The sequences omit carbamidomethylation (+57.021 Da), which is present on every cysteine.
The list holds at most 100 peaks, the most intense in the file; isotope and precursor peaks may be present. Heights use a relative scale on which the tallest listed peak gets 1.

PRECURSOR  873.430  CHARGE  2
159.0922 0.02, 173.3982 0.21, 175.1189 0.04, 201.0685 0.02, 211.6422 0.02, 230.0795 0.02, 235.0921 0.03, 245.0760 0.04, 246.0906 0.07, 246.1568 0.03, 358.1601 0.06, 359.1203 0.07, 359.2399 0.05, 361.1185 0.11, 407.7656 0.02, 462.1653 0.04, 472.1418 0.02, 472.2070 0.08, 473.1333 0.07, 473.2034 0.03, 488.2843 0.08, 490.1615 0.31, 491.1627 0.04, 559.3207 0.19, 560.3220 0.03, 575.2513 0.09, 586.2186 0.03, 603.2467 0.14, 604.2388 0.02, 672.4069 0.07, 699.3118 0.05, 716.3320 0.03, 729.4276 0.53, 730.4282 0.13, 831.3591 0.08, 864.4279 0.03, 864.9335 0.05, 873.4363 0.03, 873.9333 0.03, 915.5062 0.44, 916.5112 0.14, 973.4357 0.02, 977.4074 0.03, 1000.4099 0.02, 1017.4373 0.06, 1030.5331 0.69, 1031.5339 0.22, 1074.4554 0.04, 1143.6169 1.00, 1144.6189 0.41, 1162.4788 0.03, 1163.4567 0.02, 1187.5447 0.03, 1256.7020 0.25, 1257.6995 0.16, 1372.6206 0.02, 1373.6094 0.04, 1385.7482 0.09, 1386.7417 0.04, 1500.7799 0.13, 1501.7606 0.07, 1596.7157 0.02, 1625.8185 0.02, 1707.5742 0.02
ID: MNDEILDWGIAELAR
ID confidence: firm
Modifications: none
Chemical formula: C76H120N20O25S
Monoisotopic mass: 1744.8454 Da
Explained intensity: 90%
Taxon: Ferrimicrobium acidiphilum
Order taken from the database: M1-N2
Fragment ions:
159.0922 → imm W
175.1189 → y1
230.0795 → int(ND)
245.0760 → int(DE)
246.0906 → b2
246.1568 → y2
358.1601 → int(DEI)
359.1203 → int(NDE)
359.2399 → y3
361.1185 → b3
462.1653 → a4
472.2070 → int(NDEI)
473.1333 → b4-17
488.2843 → y4
490.1615 → b4
491.1627 → b4 M+1
559.3207 → y5
560.3220 → y5 M+1
575.2513 → a5
586.2186 → b5-17
603.2467 → b5
672.4069 → y6
716.3320 → b6
729.4276 → y7
730.4282 → y7 M+1
831.3591 → b7
864.4279 → precursor-18^2
864.9335 → precursor-18^2 M+1
873.4363 → precursor^2
873.9333 → precursor^2 M+1
915.5062 → y8
916.5112 → y8 M+1
1000.4099 → b8-17
1017.4373 → b8
1030.5331 → y9
1031.5339 → y9 M+1
1074.4554 → b9
1143.6169 → y10
1144.6189 → y10 M+1
1187.5447 → b10
1256.7020 → y11
1257.6995 → y11 M+1
1385.7482 → y12
1386.7417 → y12 M+1
1500.7799 → y13

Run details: Sample species: Ferrimicrobium acidiphilum DSM 19497. Sample conditions: run type: fraction series; strain: DSM 19497; material: cells; fraction: basic reverse phase fraction 10. Cleavage enzyme: trypsin. Instrument: Orbitrap Fusion (fragmentation by HCD).